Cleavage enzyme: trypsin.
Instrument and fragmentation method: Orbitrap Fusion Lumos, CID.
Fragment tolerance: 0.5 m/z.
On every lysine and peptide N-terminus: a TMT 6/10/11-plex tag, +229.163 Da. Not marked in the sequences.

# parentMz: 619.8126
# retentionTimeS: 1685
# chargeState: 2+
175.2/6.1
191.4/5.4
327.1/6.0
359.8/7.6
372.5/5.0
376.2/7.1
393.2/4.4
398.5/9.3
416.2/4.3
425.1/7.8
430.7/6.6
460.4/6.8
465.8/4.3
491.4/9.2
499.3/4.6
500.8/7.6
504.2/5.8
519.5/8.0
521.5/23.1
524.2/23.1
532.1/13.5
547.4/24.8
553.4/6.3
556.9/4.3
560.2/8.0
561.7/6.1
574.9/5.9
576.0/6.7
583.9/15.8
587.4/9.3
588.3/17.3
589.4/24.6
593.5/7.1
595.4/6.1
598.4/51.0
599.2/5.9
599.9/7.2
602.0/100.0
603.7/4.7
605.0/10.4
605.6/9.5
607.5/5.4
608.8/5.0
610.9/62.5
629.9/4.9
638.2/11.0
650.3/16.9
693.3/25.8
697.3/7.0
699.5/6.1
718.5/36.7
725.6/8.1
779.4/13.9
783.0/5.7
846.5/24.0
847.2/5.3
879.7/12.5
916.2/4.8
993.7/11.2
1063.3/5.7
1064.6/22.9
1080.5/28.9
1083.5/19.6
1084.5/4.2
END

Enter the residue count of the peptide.
8 amino acid residues.

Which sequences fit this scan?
{"TEEEQFAR": "98%"}

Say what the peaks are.
175.2 y1, 376.2 y3-NH3, 393.2 y3, 460.4 b2, 504.2 y4-NH3, 521.5 y4, 589.4 b3, 610.9 precursor-H2O²⁺, 650.3 y5, 718.5 b4, 779.4 y6, 846.5 b5, 993.7 b6, 1064.6 b7

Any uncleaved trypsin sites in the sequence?
There are none.